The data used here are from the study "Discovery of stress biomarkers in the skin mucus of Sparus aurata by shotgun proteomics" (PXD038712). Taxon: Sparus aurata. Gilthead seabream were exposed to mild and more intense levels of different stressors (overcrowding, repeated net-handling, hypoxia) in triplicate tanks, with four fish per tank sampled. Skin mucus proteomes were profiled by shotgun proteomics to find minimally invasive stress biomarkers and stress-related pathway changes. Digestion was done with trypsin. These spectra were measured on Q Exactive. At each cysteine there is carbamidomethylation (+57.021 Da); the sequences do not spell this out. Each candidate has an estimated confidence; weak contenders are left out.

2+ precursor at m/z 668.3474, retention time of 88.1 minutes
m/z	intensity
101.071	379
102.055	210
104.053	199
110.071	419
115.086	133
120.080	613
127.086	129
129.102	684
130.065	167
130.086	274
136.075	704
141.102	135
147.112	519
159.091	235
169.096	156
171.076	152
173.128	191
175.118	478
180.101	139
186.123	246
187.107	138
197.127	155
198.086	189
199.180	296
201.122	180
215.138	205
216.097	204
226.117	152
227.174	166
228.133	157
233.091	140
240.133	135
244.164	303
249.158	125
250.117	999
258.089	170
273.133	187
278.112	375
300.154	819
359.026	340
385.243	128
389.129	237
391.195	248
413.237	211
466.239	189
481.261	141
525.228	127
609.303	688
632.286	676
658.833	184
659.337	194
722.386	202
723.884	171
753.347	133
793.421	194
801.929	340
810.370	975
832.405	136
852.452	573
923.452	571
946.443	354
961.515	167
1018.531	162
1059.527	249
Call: ADLLLGTADQYR (0.99)
Modified residues: none | Elemental formula: C58H94N16O20 | Precursor error: -2.1 ppm | Explained intensity: 26% | Cleavages seen: 6 of 11 | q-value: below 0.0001 | Protein: Myosin-10-like (myh14, A0A671X9Y8) | Taxon: Sparus aurata | Observed mass: 1334.680 Da | Residues the ladder does not order: A1-L3, T7-D9, Q10-Y11
Marked peaks:
mz,ion
175.118,y1
466.239,y3
753.347,y6
810.370,y7
923.452,y8
300.154,b3
413.237,b4
1018.531,y9-H2O
385.243,a4
659.337,precursor-H2O++
101.071,Q immonium
136.075,Y immonium
Probable second peptide in the scan: NYINSLPCMPK, 2+, precursor 668.83. Ions: y1 147.112, y2 244.164, b2 278.112, b3 391.195, y5 632.286, y7 832.405, y8 946.443, y9 1059.527